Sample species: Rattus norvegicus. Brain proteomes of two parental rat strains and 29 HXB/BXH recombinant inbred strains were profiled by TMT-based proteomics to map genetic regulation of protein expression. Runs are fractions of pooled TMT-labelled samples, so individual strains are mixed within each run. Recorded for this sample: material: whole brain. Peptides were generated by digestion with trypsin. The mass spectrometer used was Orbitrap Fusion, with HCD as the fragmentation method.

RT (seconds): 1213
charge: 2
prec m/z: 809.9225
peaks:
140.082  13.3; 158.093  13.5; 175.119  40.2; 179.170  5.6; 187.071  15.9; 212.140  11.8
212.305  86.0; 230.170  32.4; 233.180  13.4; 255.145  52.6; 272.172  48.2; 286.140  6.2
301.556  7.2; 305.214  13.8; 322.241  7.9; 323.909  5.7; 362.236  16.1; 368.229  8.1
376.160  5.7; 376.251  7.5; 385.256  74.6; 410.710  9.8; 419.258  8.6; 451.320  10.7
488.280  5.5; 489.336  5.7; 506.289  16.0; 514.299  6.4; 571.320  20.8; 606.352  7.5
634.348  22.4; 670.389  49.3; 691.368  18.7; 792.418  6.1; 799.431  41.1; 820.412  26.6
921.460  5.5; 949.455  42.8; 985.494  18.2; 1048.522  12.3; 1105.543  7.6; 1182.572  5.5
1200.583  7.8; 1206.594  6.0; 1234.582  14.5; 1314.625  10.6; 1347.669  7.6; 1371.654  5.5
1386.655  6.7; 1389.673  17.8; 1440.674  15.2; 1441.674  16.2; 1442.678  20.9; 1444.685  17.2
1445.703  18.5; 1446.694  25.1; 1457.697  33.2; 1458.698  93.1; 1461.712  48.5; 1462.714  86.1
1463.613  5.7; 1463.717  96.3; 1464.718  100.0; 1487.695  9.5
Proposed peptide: [+304.2071]-GGSQGEEVGELPR 99%
Molecular formula: C61[13C]7H112N18[15N]2O25; Error: +1.3 ppm; Protein: 2',3'-cyclic-nucleotide 3'-phosphodiesterase (Cnp, P13233); Organism: Rattus norvegicus
Fragment matches: {"158.093": "y1-NH3", "175.119": "y1", "255.145": "y2-NH3", "272.172": "y2", "286.140": "internal EVG", "305.214": "cleaved tag", "362.236": "b1", "368.229": "y3-NH3", "385.256": "y3", "419.258": "b2", "488.280": "b3-H2O", "506.289": "b3", "514.299": "y4", "571.320": "y5", "606.352": "a4", "634.348": "b4", "670.389": "y6", "691.368": "b5", "792.418": "a6", "799.431": "y7", "820.412": "b6", "921.460": "a7", "949.455": "b7", "985.494": "y9", "1048.522": "b8", "1105.543": "b9", "1182.572": "y11-H2O", "1200.583": "y11", "1206.594": "a10", "1234.582": "b10", "1347.669": "b11"}